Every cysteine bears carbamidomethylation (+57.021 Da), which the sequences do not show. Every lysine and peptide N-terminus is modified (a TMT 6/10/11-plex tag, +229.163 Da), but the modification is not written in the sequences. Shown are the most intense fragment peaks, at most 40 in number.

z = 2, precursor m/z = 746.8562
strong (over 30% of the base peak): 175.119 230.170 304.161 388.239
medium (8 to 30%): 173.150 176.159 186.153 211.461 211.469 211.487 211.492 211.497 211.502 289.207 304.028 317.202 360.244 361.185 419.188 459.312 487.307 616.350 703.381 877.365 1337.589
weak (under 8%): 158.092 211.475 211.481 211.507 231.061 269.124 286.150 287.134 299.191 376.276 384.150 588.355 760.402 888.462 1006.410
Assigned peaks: 158.092 is y1-NH3; 175.119 is y1; 230.170 is intact tag; 231.061 is internal DD; 286.150 is y2-H2O; 287.134 is y2-NH3; 289.207 is a1; 304.161 is y2; 317.202 is b1; 360.244 is a2; 388.239 is b2; 419.188 is y3; 459.312 is a3; 487.307 is b3; 588.355 is a4; 616.350 is b4; 703.381 is b5; 760.402 is b6; 877.365 is y8; 888.462 is b7; 1006.410 is y9
Call: SAVESGQADDER
Estimated probability: 99%
Modifications: only the fixed ones
Formula: C56[13C]4H98N17[15N]O26
Monoisotopic mass: 1491.7004 Da
Matched intensity: 68%
Neutral mass: 1491.698 Da
Residues the ladder does not order: A8-D9

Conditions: Organism of origin: Mus musculus. Recorded for this sample: material: liver. Digest: trypsin. MS used: Q Exactive HF.